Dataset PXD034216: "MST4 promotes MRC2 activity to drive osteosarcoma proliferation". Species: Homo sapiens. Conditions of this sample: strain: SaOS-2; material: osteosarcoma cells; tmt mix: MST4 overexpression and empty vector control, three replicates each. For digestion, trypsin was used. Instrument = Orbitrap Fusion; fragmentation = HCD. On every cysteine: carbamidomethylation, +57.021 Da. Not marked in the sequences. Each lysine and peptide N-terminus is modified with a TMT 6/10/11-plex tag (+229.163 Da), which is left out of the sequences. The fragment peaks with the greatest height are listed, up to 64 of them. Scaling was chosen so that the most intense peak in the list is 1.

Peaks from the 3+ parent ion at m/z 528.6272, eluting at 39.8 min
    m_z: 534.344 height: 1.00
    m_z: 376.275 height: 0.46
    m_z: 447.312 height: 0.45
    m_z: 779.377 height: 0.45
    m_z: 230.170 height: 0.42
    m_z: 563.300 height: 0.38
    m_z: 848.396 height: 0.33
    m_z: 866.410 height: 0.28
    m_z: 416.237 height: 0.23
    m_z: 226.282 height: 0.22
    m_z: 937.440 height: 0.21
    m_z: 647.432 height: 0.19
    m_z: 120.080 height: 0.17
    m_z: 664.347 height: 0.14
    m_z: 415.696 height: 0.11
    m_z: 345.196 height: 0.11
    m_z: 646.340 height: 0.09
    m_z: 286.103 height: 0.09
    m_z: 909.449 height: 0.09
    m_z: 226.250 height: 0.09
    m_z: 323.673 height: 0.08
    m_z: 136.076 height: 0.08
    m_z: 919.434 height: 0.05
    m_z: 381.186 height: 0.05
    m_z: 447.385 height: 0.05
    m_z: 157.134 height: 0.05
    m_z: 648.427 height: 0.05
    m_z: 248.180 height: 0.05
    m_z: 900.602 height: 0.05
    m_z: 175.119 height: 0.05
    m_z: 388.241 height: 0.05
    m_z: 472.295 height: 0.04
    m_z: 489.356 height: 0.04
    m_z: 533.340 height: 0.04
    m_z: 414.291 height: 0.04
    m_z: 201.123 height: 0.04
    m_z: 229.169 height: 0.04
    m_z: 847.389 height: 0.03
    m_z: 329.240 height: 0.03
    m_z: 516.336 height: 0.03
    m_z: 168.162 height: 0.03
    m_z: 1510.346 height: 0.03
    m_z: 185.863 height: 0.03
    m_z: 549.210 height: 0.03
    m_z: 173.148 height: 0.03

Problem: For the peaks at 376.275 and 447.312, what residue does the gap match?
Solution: The distance between the peaks is 71.037, which fits the residue mass of alanine (A), 71.037.

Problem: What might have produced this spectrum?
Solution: {"DAFTDSAISAK": "near certain"}

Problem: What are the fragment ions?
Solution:
120.080: imm(F)
201.123: int IS
230.170: whole tag
345.196: b1
376.275: y1
388.241: a2
416.237: b2
447.312: y2
516.336: y3-H2O
534.344: y3
563.300: b3
646.340: b4-H2O
647.432: y4
664.347: b4
779.377: b5
848.396: b6-H2O
866.410: b6
909.449: a7
919.434: b7-H2O
937.440: b7

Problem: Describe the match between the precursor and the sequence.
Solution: The mass error is -0.7 ppm, as the calculated m/z is 528.6276.

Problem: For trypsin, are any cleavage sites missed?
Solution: No, none.

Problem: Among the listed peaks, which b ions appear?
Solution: b1, b2, b3, b4, b5, b6 and b7.